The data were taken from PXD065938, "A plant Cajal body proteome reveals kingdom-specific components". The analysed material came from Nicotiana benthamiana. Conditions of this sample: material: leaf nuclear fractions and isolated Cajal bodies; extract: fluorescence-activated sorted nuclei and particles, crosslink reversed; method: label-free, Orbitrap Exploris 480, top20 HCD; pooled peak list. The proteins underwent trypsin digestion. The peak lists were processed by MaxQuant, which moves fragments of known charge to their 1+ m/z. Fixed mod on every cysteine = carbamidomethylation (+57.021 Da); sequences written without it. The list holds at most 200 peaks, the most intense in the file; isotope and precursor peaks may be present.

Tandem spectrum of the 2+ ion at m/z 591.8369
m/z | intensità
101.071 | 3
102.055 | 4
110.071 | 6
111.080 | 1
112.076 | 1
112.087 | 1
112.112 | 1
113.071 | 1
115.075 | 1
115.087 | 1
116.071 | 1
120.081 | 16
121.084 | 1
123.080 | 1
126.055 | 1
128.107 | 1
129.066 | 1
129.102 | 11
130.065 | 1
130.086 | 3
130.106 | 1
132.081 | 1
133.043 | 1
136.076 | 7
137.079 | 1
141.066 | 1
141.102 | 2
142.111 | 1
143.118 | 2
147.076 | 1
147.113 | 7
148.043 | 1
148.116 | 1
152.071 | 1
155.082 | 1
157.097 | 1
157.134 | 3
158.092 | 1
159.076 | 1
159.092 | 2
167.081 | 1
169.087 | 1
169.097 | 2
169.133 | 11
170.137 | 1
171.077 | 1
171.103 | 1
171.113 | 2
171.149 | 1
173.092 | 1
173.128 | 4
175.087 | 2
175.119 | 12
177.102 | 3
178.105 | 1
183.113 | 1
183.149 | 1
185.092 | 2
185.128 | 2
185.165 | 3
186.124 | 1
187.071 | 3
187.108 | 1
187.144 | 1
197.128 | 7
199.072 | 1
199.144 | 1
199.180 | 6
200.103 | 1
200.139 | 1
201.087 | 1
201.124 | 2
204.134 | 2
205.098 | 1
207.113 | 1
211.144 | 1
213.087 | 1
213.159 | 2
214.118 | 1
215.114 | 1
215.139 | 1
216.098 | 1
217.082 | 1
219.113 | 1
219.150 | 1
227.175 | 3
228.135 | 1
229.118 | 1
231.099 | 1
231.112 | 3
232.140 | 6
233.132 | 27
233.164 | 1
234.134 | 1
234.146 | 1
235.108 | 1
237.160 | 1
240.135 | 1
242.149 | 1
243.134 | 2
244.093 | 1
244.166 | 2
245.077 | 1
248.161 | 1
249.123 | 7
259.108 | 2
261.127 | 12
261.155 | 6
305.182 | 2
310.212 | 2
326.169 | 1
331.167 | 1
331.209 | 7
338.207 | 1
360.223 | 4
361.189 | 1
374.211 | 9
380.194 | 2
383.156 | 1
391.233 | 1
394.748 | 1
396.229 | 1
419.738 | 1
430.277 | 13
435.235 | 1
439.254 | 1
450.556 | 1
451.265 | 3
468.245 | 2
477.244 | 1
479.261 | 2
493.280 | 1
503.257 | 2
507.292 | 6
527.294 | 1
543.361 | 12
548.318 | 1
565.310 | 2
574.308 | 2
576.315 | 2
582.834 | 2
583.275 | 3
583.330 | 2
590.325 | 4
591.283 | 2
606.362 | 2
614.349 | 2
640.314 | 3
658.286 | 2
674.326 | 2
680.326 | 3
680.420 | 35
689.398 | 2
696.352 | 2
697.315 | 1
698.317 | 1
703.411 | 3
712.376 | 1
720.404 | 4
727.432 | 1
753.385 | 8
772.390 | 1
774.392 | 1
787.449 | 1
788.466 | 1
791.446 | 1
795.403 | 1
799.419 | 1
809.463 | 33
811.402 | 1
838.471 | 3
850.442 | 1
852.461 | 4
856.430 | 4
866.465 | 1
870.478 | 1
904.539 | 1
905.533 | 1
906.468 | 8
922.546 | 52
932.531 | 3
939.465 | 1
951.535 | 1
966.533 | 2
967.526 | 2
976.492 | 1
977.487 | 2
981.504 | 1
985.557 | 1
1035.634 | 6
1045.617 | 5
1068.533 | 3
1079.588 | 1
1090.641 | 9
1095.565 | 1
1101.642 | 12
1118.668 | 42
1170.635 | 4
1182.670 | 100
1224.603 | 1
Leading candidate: M[Oxidation]ILEHLVVGR
Probability: 0.99
Modified residues: oxidation on M1
Chemical formula: C52H91N15O14S
Mass error: +0.2 ppm
Share of listed intensity explained: 51%
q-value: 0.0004
Order not shown by the fragments: none
Fragment assignments:
175.119 → y1
232.140 → y2
331.209 → y3
430.277 → y4
543.361 → y5
680.420 → y6
809.463 → y7
922.546 → y8
1035.634 → y9
261.127 → b2
374.211 → b3
503.257 → b4
640.314 → b5
852.461 → b7
951.535 → b8
158.092 → y1-NH3
215.114 → y2-NH3
791.446 → y7-H2O
396.229 → y7-H2O++
904.539 → y8-H2O
197.128 → b2-CH4SO
310.212 → b3-CH4SO
439.254 → b4-CH4SO
576.315 → b5-CH4SO
689.398 → b6-CH4SO
788.466 → b7-CH4SO
233.132 → a2
582.834 → prec-H2O++
1182.670 → prec
380.194 → int LEH
479.261 → int EHLV
493.280 → int ILEH
102.055 → immonium E
110.071 → immonium H
112.087 → immonium R-NH3
234.134 → a2 isotope